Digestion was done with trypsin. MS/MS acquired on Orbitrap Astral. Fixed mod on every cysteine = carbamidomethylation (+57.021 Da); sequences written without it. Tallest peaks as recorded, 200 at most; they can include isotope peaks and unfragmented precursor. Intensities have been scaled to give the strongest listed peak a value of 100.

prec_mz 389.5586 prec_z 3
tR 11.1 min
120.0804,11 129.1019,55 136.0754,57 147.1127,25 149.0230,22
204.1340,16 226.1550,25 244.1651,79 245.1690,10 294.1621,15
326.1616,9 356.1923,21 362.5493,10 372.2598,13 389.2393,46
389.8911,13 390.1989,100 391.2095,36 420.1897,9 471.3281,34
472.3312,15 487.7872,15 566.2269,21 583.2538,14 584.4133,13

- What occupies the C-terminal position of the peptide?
  Residue: lysine (K).

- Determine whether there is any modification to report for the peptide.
  Affirmative: oxidation on M4.

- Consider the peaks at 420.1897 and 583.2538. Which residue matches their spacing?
  gap=163.0641; residue=tyrosine (Y); residue mass=163.0633

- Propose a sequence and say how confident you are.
  KGSM[+15.9949]YIVKPK - confident

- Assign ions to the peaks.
  - 129.1019: y1-18
- 136.0754: imm. Y
- 147.1127: y1
- 226.1550: y2-18
- 244.1651: y2
- 245.1690: y2 13C
- 356.1923: b4-64
- 372.2598: y3
- 420.1897: b4
- 471.3281: y4
- 472.3312: y4 13C
- 566.2269: b5-17
- 583.2538: b5
- 584.4133: y5